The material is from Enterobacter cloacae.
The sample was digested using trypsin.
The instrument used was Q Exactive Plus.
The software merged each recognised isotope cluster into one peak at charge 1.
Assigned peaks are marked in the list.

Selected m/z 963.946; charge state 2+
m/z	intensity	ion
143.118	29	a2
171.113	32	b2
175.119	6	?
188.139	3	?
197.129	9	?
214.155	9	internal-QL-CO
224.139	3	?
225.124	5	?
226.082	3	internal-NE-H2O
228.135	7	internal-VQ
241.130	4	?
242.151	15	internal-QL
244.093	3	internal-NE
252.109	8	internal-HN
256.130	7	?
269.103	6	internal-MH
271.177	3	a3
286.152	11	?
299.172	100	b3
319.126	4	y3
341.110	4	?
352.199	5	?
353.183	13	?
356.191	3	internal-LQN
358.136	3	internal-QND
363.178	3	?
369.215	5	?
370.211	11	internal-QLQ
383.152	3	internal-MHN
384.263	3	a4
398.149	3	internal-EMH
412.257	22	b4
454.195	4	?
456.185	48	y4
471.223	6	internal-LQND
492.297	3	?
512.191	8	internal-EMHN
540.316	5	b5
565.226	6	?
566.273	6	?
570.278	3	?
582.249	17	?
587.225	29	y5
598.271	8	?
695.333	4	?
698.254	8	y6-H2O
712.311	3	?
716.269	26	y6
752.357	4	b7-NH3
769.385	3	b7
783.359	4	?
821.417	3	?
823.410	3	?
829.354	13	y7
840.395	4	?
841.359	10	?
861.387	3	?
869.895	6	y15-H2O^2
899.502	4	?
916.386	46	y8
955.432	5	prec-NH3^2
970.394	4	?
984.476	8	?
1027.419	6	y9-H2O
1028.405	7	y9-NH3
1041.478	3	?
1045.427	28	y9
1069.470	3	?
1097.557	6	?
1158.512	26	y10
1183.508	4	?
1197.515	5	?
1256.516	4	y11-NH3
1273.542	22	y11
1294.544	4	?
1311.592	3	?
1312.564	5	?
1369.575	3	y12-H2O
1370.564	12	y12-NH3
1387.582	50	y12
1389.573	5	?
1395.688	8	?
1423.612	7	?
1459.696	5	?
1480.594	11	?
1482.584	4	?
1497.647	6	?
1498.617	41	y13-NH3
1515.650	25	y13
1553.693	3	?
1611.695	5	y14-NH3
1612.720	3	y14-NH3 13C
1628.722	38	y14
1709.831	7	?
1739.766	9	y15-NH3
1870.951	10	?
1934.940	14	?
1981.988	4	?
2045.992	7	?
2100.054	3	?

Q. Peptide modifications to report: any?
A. No.

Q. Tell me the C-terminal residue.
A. G, glycine.

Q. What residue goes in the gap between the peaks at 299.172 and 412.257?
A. Peak-to-peak difference 113.085; matches leucine or isoleucine (L/I), residue mass 113.084.

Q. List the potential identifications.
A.
#1 AVQLQNDLESLEMHNEG (99%)

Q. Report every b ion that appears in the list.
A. b2, b3, b4, b5 and b7.

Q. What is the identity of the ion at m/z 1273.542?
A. m/z 1273.542 corresponds to y11, i.e. the last 11 residues (DLESLEMHNEG), charge 1+.

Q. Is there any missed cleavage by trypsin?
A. It has none.

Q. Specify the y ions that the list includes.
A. y3, y4, y5, y6, y7, y8, y9, y10, y11, y12, y13 and y14.